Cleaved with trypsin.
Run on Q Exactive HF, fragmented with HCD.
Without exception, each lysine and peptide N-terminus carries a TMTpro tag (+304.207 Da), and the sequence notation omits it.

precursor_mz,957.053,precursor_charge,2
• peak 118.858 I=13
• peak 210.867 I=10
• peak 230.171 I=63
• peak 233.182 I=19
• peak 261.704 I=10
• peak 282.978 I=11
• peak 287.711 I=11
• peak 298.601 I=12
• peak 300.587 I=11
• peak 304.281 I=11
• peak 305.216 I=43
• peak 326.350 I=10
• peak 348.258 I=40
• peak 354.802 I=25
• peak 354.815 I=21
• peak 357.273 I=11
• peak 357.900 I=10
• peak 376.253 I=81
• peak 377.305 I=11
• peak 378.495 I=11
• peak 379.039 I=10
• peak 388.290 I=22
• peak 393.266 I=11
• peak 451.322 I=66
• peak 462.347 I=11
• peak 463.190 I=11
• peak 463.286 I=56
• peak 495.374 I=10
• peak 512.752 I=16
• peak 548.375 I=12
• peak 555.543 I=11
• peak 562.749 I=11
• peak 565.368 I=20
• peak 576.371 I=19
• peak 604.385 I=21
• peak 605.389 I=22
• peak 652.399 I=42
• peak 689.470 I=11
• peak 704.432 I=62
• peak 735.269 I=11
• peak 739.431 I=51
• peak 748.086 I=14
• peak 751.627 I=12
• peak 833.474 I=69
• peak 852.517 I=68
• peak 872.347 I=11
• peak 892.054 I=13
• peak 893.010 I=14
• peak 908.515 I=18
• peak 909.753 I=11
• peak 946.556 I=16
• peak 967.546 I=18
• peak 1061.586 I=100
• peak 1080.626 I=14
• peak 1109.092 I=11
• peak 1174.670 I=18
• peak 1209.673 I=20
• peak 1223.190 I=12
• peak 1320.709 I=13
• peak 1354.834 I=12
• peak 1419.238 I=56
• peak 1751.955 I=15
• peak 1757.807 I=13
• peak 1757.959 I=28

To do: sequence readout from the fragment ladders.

With m/z 957.053 and charge 2+, the precursor has a neutral mass of 1912.091 Da.

Series: y; read from: C-terminus; start: water plus a proton (19.018):
y1 451.322: +432.304 = K(+304.21)
y2 565.368: +114.046 = N
y3 652.399: +87.031 = S
y4 739.431: +87.032 = S
y5 852.517: +113.086 = L/I
y6 967.546: +115.029 = D
y7 1080.626: +113.080 = L/I
y8 1209.673: +129.047 = E
Spacing between the final y ion and MH+: 703.43 = a stretch that the mass alone does not identify

Reading the b ions from the N-terminus, with a proton (1.007) as the start:
b1 376.253: +375.246 = A with the terminal +304.21
b2 463.286: +87.033 = S
b3 576.371: +113.085 = L/I
b4 704.432: +128.061 = Q
b5 833.474: +129.042 = E
b6 946.556: +113.082 = L/I
b7 1061.586: +115.030 = D
b8 1174.670: +113.084 = L/I

The peptide comes out as ASLQELDLSSNK, calculated mass 1912.076 Da. These steps cannot tell L from I.

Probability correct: 0.99
Interpreted peaks: 1061.586 = b7; 376.253 = b1; 833.474 = b5; 852.517 = y5; 451.322 = y1; 704.432 = b4; 463.286 = b2; 739.431 = y4; 305.216 = intact tag; 652.399 = y3; 348.258 = a1; 565.368 = y2; 1209.673 = y8; 576.371 = b3; 967.546 = y6; 1174.670 = b8; 946.556 = b6; 1080.626 = y7; 1320.709 = y9-NH3; 548.375 = a3